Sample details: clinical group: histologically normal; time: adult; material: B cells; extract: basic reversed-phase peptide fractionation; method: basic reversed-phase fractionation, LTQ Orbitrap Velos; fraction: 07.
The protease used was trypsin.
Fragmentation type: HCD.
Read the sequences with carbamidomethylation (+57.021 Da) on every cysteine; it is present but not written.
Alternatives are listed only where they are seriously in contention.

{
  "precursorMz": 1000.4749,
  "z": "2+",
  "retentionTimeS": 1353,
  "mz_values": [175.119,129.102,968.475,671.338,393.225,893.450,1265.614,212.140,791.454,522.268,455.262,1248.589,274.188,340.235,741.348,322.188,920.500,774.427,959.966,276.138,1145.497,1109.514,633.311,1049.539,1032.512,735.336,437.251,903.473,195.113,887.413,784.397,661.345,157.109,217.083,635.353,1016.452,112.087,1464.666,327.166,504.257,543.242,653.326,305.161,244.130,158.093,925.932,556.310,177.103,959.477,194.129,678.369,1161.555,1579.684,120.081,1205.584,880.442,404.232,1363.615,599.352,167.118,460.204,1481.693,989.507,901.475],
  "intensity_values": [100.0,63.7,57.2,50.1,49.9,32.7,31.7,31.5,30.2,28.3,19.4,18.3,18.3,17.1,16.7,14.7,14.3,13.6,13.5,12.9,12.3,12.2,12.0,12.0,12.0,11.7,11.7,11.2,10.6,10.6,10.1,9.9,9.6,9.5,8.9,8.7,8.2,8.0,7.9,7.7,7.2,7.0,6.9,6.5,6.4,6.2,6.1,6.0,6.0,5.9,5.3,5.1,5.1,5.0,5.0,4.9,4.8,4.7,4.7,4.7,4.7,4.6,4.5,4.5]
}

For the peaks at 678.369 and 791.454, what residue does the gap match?
Taking the difference yields 113.085, in agreement with leucine or isoleucine (L/I), residue mass 113.084.

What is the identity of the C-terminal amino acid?
It is arginine (R).

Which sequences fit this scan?
KM[Oxidation]KDTDSEEEIREAFR
How sure: 99%
Competing matches: none

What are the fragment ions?
* 112.087 = imm R-NH3
* 120.081 = imm F
* 157.109 = y1-H2O
* 158.093 = y1-NH3
* 175.119 = y1
* 212.140 = b2-CH4SO
* 217.083 = internal DT
* 244.130 = internal KD
* 276.138 = b2
* 305.161 = y2-NH3
* 322.188 = y2
* 340.235 = b3-CH4SO
* 393.225 = y3
* 404.232 = b3
* 455.262 = b4-CH4SO
* 460.204 = internal KDTD
* 504.257 = y4-H2O
* 522.268 = y4
* 556.310 = b5-CH4SO
* 633.311 = y10 2+
* 661.345 = y5-NH3
* 671.338 = b6-CH4SO
* 678.369 = y5
* 735.336 = b6
* 741.348 = y12 2+
* 774.427 = y6-NH3
* 791.454 = y6
* 887.413 = b8-CH4SO
* 903.473 = y7-NH3
* 920.500 = y7
* 968.475 = precursor-CH4SO 2+
* 1016.452 = b9-CH4SO
* 1032.512 = y8-NH3
* 1049.539 = y8
* 1145.497 = b10-CH4SO
* 1161.555 = y9-NH3
* 1248.589 = y10-NH3
* 1265.614 = y10
* 1363.615 = y11-NH3
* 1464.666 = y12-NH3
* 1481.693 = y12
* 1579.684 = y13-NH3

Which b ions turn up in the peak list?
b2, b3 and b6.

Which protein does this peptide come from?
Calmodulin-1 (CALM1, P0DP23), residues 76 to 91 (not unique: other genes encoding it, 2).

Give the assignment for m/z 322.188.
The signal at m/z 322.188 is annotated y2: the last 2 residues (FR), charge 1+.

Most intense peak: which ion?
m/z 175.119 is identified as y1, representing the last residue (R), charge 1+.